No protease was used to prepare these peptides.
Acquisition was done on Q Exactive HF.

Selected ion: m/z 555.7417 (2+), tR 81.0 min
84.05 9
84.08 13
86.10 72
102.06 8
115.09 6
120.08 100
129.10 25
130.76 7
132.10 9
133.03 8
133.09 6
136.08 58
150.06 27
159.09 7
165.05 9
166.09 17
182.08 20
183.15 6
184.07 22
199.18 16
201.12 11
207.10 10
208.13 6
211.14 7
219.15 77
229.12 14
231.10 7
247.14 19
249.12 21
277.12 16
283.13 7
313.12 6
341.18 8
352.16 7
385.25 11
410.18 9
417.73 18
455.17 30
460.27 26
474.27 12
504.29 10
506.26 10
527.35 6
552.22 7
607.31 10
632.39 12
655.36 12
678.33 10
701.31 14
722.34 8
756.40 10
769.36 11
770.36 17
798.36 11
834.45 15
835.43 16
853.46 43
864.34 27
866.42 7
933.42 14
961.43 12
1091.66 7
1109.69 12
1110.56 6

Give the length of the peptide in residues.
It contains 9 residues.

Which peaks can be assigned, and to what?
y(1) at 150.06, y(2) at 313.12, y(3) at 410.18, y(7) at 864.34, b(2) at 247.14, b(6) at 701.31, b(7) at 798.36, b(8) at 961.43, a(2) at 219.15, VDH internal at 352.16, VDHC internal at 455.17, F immonium at 120.08, Y immonium at 136.08

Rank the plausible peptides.
FVVDHCPYM
Probability correct: 99%

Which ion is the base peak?
mz=120.08; ion=F immonium; description=the immonium ion of phenylalanine